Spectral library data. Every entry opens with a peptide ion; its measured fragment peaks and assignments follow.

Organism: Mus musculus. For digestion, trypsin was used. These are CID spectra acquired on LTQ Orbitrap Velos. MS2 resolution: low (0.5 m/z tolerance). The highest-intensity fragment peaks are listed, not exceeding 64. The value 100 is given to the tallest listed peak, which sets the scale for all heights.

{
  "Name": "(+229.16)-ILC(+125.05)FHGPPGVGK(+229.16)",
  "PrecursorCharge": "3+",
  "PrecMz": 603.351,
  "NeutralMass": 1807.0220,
  "masses": [343.66, 365.21, 376.28, 377.33, 392.18, 392.90, 408.30, 420.77, 433.35, 470.92, 484.86, 489.30, 490.26, 498.19, 505.50, 513.36, 532.47, 546.95, 557.24, 559.31, 561.82, 563.11, 574.39, 575.35, 576.21, 577.28, 580.39, 582.49, 585.36, 586.37, 588.46, 589.41, 590.37, 594.21, 595.04, 596.68, 597.40, 610.61, 629.49, 638.73, 639.60, 660.90, 674.16, 675.04, 686.47, 688.39, 716.09, 722.84, 751.16, 751.96, 766.87, 783.50, 789.79, 800.08, 813.36, 825.28, 826.02, 827.01, 831.40, 840.48, 968.49, 969.51, 1025.48, 1026.44],
  "heights": [7, 9, 7, 3, 39, 3, 5, 7, 15, 8, 8, 30, 60, 4, 3, 28, 6, 3, 5, 4, 8, 3, 10, 100, 6, 3, 5, 6, 6, 3, 5, 17, 3, 7, 3, 3, 12, 3, 4, 4, 3, 3, 4, 3, 25, 5, 4, 3, 4, 5, 8, 10, 4, 3, 3, 4, 6, 8, 10, 12, 19, 4, 19, 4],
  "ion": ["", "", "y(1)", "", "y(6)^2", "", "", "y(7)^2", "y(2)", "", "b(5)^2", "y(8)^2 or y(11)^3", "", "", "", "b(6)^2", "y(3)", "", "", "", "b(7)^2", "", "", "", "", "", "", "", "", "", "", "y(4)", "y(4)+i", "", "", "", "precursor-H2O^3", "", "", "", "", "", "", "", "y(5)", "b(10)^2", "", "", "", "", "", "y(6)", "", "", "", "", "", "", "b(4)", "y(7)", "b(5)", "b(5)+i", "b(6)", "b(6)+i"]
}
How sure: very strong